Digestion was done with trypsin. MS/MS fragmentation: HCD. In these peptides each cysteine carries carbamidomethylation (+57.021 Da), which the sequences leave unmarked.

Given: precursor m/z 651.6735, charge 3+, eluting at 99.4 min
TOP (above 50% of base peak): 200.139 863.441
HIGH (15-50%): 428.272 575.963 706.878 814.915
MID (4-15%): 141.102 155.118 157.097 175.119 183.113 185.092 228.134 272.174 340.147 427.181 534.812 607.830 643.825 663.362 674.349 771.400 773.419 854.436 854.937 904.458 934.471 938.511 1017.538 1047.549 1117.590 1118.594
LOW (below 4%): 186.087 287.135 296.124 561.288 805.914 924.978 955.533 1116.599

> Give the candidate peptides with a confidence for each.
NLPSESQELGLLEDRPR (0.99)

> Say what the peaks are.
863.441 -> y15++, 200.139 -> a2, 814.915 -> y14++, 706.878 -> y12++, 575.963 -> y15+++, 428.272 -> y3, 771.400 -> y13++, 854.937 -> y15-H2O++ isotope, 228.134 -> b2, 157.097 -> internal-PS-CO, 272.174 -> y2, 854.436 -> y15-H2O++, 185.092 -> internal-PS, 938.511 -> y8-NH3, 534.812 -> y9++, 175.119 -> y1, 663.362 -> y11++, 805.914 -> y14-H2O++, 955.533 -> y8